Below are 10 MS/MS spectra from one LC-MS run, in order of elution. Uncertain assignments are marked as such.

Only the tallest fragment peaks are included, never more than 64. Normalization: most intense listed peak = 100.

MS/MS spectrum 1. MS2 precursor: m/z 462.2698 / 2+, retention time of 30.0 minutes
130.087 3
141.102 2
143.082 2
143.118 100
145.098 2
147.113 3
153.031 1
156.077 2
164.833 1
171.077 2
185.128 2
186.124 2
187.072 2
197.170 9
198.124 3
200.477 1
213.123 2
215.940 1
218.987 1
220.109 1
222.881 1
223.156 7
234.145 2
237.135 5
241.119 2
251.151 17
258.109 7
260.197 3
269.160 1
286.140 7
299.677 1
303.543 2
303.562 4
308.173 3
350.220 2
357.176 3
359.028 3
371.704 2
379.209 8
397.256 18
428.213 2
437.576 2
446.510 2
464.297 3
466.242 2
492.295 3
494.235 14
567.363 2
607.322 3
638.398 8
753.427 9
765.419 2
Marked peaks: 130.09 = y1-NH3, 143.08 = internal AA, 143.12 = a1, 147.11 = y1, 187.07 = internal DA, 223.16 = internal HL-CO, 237.14 = internal VH, 251.15 = internal HL, 258.11 = internal DAA, 260.20 = y2, 286.14 = b2, 308.17 = internal AVH, 350.22 = internal VHL, 357.18 = b3, 379.21 = internal AAVH, 397.26 = y3, 428.21 = b4, 567.36 = y5, 638.40 = y6, 753.43 = y7
Rank 1: [Carbamidomethyl]-IDAAVHLK
Chance of being right: 0.90
Other candidates: none in contention
Elemental formula: C41H70N12O12
Backbone bonds with an ion: 7 of 7
Order not shown by the fragments: none

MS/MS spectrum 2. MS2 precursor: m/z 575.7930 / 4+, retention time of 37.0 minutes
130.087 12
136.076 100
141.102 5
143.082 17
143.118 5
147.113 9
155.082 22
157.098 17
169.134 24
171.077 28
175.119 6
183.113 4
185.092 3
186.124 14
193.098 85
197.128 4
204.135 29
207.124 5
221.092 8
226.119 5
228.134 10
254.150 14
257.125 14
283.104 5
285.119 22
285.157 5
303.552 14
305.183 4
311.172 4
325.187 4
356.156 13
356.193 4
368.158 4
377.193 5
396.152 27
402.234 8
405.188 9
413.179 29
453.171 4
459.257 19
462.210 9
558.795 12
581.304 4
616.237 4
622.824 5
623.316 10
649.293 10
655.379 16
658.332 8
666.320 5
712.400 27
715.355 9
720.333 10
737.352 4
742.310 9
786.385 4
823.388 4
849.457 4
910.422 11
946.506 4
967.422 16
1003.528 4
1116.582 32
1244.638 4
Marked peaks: 130.09 = y1-NH3, 136.08 = Imm-Y, 143.08 = internal P[Oxidation]G-CO, 147.11 = y1, 155.08 = internal GP, 157.10 = internal VG, 169.13 = internal PV-CO, 171.08 = internal P[Oxidation]G, 185.09 = internal AP[Oxidation], 186.12 = y2-H2O, 193.10 = a2, 197.13 = internal PV, 204.14 = y2, 221.09 = b2, 226.12 = internal AGP, 228.13 = internal VGA, 254.15 = internal GPV, 285.12 = internal P[Oxidation]GN, 285.16 = internal GAVG, 305.18 = y3, 311.17 = internal GPVG, 325.19 = internal AGPV, 356.16 = internal P[Oxidation]GNA, 402.23 = y4, 405.19 = internal P[Oxidation]GPH, 413.18 = internal P[Oxidation]GNAG, 459.26 = y5, 462.21 = internal P[Oxidation]GPHG, 558.80 = y12 2+, 616.24 = b7-NH3, 622.82 = y14 2+, 655.38 = y7, 712.40 = y8, 823.39 = b19 2+, 849.46 = y9, 946.51 = y10, 1003.53 = y11, 1116.58 = y12, 1244.64 = y14
Rank 1: GYP[Oxidation]GNAGPVGAVGAP[Oxidation]GPHGPVGPTGK
Chance of being right: 0.75
Other candidates: none in contention

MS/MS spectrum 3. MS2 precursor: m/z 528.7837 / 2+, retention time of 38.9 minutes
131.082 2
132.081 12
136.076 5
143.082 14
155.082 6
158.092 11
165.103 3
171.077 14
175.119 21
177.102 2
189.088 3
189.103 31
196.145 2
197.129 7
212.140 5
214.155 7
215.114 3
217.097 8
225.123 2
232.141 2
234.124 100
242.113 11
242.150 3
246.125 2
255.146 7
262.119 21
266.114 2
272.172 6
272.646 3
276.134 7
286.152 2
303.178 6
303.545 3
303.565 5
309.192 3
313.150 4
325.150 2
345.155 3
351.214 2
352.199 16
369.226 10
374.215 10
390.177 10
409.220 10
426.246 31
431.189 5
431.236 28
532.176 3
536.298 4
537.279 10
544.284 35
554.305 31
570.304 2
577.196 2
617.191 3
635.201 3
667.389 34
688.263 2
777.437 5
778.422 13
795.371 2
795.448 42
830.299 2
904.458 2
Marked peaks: 155.08 = internal GP, 158.09 = y1-NH3, 175.12 = y1, 214.16 = internal QI-CO, 234.12 = a2, 242.15 = internal QI, 255.15 = y2-NH3, 262.12 = b2, 272.17 = y2, 276.13 = internal FQ, 351.21 = y3-H2O, 352.20 = y3-NH3, 369.23 = y3, 390.18 = b3, 409.22 = y4-NH3, 426.25 = y4, 537.28 = y5-NH3, 554.31 = y5, 667.39 = y6, 778.42 = y7-NH3, 795.45 = y7
Rank 1: [Carbamidomethyl]-GFQIQGPPR
Chance of being right: 0.70
Other candidates: none in contention

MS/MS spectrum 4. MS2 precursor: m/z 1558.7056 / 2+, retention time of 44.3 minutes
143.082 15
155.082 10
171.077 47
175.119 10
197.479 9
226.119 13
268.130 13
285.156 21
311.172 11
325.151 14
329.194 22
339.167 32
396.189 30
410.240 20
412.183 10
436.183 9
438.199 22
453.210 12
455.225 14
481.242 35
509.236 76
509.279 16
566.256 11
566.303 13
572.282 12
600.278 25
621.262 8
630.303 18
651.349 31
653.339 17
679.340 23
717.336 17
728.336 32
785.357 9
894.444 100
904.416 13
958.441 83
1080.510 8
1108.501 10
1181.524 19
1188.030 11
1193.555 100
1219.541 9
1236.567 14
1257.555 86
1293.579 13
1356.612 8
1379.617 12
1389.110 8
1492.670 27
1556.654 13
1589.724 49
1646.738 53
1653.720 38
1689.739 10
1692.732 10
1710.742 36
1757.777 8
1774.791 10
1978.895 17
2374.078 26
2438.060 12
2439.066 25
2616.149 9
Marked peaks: 175.12 = y1, 268.13 = internal P[Oxidation]GP, 325.15 = internal GPP[Oxidation]G, 329.19 = y3, 339.17 = internal PP[Oxidation]GA, 396.19 = internal P[Oxidation]GPQ, 412.18 = internal P[Oxidation]GAP[Oxidation]G, 438.20 = internal P[Oxidation]GPP[Oxidation]G, 453.21 = internal P[Oxidation]GPQG, 509.24 = internal P[Oxidation]GPP[Oxidation]GA, 566.30 = y6-CH4SO, 600.28 = internal P[Oxidation]GPQGF, 630.30 = y6, 651.35 = a8, 653.34 = y7-CH4SO, 679.34 = b8, 717.34 = y7, 894.44 = y10-CH4SO, 958.44 = y10, 1080.51 = y12-CH4SO, 1193.56 = y13-CH4SO, 1219.54 = y25 2+, 1257.56 = y13, 1379.62 = y29-H2O 2+, 1492.67 = y16-CH4SO, 1556.65 = y16, 1589.72 = y17-CH4SO, 1646.74 = y18-CH4SO, 1653.72 = y17, 1692.73 = y18-H2O, 1710.74 = y18, 1774.79 = y19-CH4SO, 1978.90 = y21-CH4SO, 2374.08 = y25-CH4SO, 2438.06 = y25, 2439.07 = y25 iso1
Rank 1: GLP[Oxidation]GPP[Oxidation]GAP[Oxidation]GPQGFQGPP[Oxidation]GEP[Oxidation]GEP[Oxidation]GASGPM[Oxidation]GPR
Chance of being right: 0.20
Other candidates: GLP[Oxidation]GPP[Oxidation]GAP[Oxidation]GPQGFQGPP[Oxidation]GEP[Oxidation]GEP[Oxidation]GASGP[Oxidation]MGPR 0.10
These differ only in where the modification sits.

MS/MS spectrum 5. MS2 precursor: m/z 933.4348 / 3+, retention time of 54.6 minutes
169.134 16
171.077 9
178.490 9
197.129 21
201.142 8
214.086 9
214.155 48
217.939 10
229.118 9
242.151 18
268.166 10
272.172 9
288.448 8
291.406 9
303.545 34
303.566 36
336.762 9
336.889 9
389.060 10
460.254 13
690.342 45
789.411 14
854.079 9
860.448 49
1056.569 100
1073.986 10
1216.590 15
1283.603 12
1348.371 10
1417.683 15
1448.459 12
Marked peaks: 169.13 = internal PV-CO, 197.13 = internal PV, 214.16 = a2, 229.12 = internal ID, 242.15 = b2, 268.17 = internal PVA, 272.17 = y2, 460.25 = y4, 690.34 = y6, 789.41 = y7, 860.45 = y8, 1056.57 = y10, 1216.59 = y11, 1417.68 = y13
Rank 1: QIIDEEETQFM[Oxidation]SNC[Carbamidomethyl]PVAVTESTPR at M+1
Chance of being right: 0.90
Other candidates: none in contention
Elemental formula: C116H185N31O45S2
Backbone bonds with an ion: 9 of 23
Order not shown by the fragments: Q1-I2, I3-M11, S12-N13, P15-V16, T19-E20, S21-T22, P23-R24

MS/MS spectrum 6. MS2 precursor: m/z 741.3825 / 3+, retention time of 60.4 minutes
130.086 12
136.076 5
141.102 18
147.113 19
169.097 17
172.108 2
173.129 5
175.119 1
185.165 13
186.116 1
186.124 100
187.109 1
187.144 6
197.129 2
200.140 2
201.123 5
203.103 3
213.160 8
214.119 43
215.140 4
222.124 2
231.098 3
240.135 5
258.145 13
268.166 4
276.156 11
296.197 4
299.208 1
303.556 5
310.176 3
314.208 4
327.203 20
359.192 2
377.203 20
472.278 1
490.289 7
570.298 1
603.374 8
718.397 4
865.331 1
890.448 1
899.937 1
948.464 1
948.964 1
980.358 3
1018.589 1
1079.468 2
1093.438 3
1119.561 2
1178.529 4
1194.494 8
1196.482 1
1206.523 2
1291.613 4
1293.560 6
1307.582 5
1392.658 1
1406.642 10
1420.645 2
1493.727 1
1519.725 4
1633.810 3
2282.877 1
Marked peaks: 130.09 = y1-NH3, 136.08 = Imm-Y, 147.11 = y1, 173.13 = internal VT-CO, 185.17 = internal VL-CO, 186.12 = a2, 187.14 = internal TL-CO, 197.13 = internal TL-H2O, 201.12 = internal VT, 203.10 = internal TE-CO, 213.16 = internal VL, 214.12 = b2, 215.14 = internal TL, 231.10 = internal TE, 258.15 = y2-H2O, 276.16 = y2, 296.20 = internal LVT-H2O, 299.21 = a3, 310.18 = b3-NH3, 314.21 = internal LVT, 327.20 = b3, 359.19 = y3-H2O, 377.20 = y3, 472.28 = y4-H2O, 490.29 = y4, 603.37 = y5, 718.40 = y6, 890.45 = y8, 948.46 = y16 2+, 948.96 = y16 2+ iso1
Rank 1: NVLVTLYERDEGN[Deamidated]N[Deamidated]LLTEK
Chance of being right: 0.95
Other candidates: none in contention
Elemental formula: C96H156N24O36
Backbone bonds with an ion: 9 of 18
Order not shown by the fragments: N1-V2, V4-E11, G12-N13

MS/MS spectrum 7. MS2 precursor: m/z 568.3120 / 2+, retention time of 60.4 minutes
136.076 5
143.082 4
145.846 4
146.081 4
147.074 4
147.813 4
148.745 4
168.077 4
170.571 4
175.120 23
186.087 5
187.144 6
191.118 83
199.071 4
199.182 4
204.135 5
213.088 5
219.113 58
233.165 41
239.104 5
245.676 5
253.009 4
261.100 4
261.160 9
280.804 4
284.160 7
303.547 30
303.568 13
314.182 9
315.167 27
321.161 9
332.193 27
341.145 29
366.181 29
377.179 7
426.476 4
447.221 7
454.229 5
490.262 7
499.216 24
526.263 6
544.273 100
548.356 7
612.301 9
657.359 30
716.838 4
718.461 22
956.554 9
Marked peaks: 186.09 = internal QG, 191.12 = a2, 204.14 = y2, 213.09 = internal PD, 219.11 = b2, 233.17 = internal FI-CO, 261.16 = internal FI, 314.18 = y3-H2O, 315.17 = y3-NH3, 332.19 = y3, 341.15 = internal PDQ, 366.18 = b3, 447.22 = y4, 454.23 = internal LPDQ, 526.26 = y5-H2O, 544.27 = y5, 657.36 = y6
Rank 1: AFFILPDQGK
Chance of being right: 0.99
Other candidates: none in contention
Elemental formula: C55H82N12O14
Backbone bonds with an ion: 7 of 9
Order not shown by the fragments: A1-F2, G9-K10

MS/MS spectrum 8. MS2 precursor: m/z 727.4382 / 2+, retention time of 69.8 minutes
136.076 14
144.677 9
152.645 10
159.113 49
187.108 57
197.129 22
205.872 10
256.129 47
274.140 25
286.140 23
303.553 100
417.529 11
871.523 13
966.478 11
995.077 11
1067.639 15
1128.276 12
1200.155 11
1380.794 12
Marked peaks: 159.11 = a2, 187.11 = b2, 197.13 = internal PV, 256.13 = b3-H2O, 274.14 = b3, 871.52 = y8, 1067.64 = y10
Rank 1: SVSLPVIGQVVDLK
Chance of being right: 0.90
Other candidates: none in contention
Elemental formula: C66H116N16O20
Backbone bonds with an ion: 4 of 13
Order not shown by the fragments: S1-V2, P5-V6, I7-K14

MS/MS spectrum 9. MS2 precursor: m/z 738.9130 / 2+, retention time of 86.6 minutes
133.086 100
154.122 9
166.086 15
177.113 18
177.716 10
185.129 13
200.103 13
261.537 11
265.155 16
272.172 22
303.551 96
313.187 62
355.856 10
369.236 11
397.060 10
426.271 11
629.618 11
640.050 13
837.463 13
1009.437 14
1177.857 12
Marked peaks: 166.09 = y1, 185.13 = b2, 265.16 = y2, 313.19 = b3, 426.27 = b4
Rank 1: IAQLPLTGSMSIVF
Chance of being right: 0.90
Other candidates: none in contention
Elemental formula: C68H113N15O19S
Backbone bonds with an ion: 5 of 13
Order not shown by the fragments: I1-A2, P5-I12

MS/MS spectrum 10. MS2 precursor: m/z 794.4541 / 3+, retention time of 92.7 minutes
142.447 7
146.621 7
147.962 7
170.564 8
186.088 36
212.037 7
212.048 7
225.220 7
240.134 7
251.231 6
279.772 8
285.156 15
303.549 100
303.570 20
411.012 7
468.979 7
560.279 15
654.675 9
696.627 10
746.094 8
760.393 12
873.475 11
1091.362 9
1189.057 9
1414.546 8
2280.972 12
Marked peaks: 186.09 = b2, 285.16 = b3, 560.28 = y5, 760.39 = y7, 873.48 = y8
Rank 1: ANVLLSPLSVATALSALSLGAEQR
Chance of being right: 0.60
Other candidates: none in contention

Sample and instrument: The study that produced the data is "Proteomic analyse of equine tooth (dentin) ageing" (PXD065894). The material is from Equus caballus. Sample details: material: dentin. Proteins were digested with trypsin. The data come from Q Exactive HF.